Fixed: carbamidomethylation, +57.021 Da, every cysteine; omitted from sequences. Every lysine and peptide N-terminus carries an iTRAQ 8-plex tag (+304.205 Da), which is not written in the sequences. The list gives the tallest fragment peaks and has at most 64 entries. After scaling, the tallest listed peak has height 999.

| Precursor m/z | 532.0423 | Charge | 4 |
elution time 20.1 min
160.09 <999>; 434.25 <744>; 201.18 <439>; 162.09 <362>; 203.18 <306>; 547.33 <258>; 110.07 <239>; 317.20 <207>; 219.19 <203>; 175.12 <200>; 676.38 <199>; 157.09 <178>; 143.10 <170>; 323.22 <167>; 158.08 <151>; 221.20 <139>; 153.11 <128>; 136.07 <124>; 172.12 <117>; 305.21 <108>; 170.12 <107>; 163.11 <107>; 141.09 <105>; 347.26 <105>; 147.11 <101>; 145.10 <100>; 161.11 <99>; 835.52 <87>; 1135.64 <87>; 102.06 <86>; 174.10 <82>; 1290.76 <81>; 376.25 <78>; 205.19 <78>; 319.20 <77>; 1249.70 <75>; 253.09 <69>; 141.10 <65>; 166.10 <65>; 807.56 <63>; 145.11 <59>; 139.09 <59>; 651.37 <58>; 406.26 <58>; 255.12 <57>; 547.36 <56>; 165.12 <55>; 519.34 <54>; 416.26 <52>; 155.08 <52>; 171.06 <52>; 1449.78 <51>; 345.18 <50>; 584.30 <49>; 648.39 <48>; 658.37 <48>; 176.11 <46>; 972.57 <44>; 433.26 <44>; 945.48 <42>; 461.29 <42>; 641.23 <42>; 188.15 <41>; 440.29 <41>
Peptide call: ELEAENYHDIKR
ID confidence: 99%
Modifications: only the fixed ones; Theoretical neutral mass: 2124.1425 Da; Explained intensity: 29%; Backbone bonds with an ion: 8 of 11; Protein match: Spectrin beta chain, non-erythrocytic 1 (Sptbn1, Q62261); Taxon: Mus musculus; Precursor neutral mass: 2124.140 Da; Residues the ladder does not order: A4-E5, D9-K11
Peak assignments: [(102.06, "Imm-E"), (110.07, "Imm-H"), (136.07, "Imm-Y"), (175.12, "y1"), (406.26, "a1"), (434.25, "b1"), (519.34, "a2"), (547.33, "b2"), (648.39, "a3"), (658.37, "b3-H2O"), (676.38, "b3"), (835.52, "y4"), (972.57, "y5"), (1135.64, "y6"), (1249.70, "y7"), (1449.78, "y9")]

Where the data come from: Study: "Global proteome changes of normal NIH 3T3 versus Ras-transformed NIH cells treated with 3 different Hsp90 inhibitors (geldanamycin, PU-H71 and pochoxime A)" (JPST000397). The specimen is from Mus musculus. Sample details: material: cultured fibroblast cells; time: 24 h treatment; medium: DMEM with 10% fetal bovine serum; mixed in run: normal NIH-3T3 and Ras-transformed NIH-3T3 cells treated with vehicle (DMSO), geldanamycin, PU-H71 or pochoxime A. Cleavage enzyme: trypsin. Source instrument: TripleTOF 5600.